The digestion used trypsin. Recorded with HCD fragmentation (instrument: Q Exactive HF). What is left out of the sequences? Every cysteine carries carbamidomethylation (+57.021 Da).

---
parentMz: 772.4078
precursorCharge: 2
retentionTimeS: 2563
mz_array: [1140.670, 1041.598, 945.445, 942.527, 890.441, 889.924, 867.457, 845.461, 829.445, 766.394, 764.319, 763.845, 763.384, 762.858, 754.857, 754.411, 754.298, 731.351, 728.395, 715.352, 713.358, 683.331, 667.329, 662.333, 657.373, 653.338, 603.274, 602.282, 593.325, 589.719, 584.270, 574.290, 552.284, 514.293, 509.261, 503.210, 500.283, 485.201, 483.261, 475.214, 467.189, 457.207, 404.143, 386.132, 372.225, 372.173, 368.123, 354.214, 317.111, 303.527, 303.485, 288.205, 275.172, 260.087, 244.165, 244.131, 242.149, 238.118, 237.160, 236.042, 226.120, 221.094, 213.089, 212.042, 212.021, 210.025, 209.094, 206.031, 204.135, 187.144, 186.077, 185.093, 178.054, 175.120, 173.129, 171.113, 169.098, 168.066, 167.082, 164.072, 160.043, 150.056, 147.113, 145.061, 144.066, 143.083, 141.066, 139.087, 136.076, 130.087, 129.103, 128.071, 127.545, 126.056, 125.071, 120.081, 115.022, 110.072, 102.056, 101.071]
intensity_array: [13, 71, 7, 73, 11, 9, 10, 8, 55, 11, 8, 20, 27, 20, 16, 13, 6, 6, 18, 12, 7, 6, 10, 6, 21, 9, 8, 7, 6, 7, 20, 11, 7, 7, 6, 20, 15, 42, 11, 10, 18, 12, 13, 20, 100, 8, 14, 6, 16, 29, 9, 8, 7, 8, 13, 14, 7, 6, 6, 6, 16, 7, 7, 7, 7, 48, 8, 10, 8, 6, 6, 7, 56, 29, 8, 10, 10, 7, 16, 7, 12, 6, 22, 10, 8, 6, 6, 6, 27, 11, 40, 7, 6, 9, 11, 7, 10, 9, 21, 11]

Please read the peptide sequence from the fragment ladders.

The precursor has m/z 772.4078 and charge 2+, which gives a neutral mass of 1542.801 Da.

y series read C-terminus first; origin at water plus a proton (19.018):
y1 147.113: +128.095 = K
y2 204.135: +57.022 = G
y3 275.172: +71.037 = A
y4 372.225: +97.053 = P
y5 500.283: +128.058 = Q
y7 728.395: +228.112 = possibly D + L/I, or E + V, or M + P (order not shown)
y8 829.445: +101.050 = T
y9 942.527: +113.082 = L/I
y10 1041.598: +99.071 = V
y11 1140.670: +99.072 = V
Delta (MH+ - last y): 403.14 = a gap, left open

Reading the b ions from the N-terminus, with a proton (1.007) as the start:
b2 145.061: +144.054 = possibly G + S (order not shown)
b3 260.087: +115.026 = D
b4 317.111: +57.024 = G
b5 404.143: +87.032 = S
b6 503.210: +99.067 = V
b7 602.282: +99.072 = V

Reading, N- to C-terminus: <144.054>DGSVVLT<228.112>QPAGK (unresolved stretches are given as masses). L = Leu or Ile.

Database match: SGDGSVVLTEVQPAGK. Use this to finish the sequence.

144.054: SG, 144.053 by calculation
228.112: EV, 228.111 by calculation
Its calculated mass is 1542.789 Da, and the precursor gives 1542.801.

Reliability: 99%
Peaks accounted for:
101.071  Q immonium
102.056  E immonium
129.103  y(1)-H2O
130.087  y(1)-NH3
145.061  b(2)
147.113  y(1)
169.098  int(PA)
204.135  y(2)
226.120  int(QP)
244.131  int(GSV)
260.087  b(3)
275.172  y(3)
317.111  b(4)
354.214  y(4)-H2O
372.225  y(4)
386.132  b(5)-H2O
404.143  b(5)
475.214  a(6)
483.261  y(5)-NH3
485.201  b(6)-H2O
500.283  y(5)
503.210  b(6)
584.270  b(7)-H2O
602.282  b(7)
728.395  y(7)
829.445  y(8)
942.527  y(9)
1041.598  y(10)
1140.670  y(11)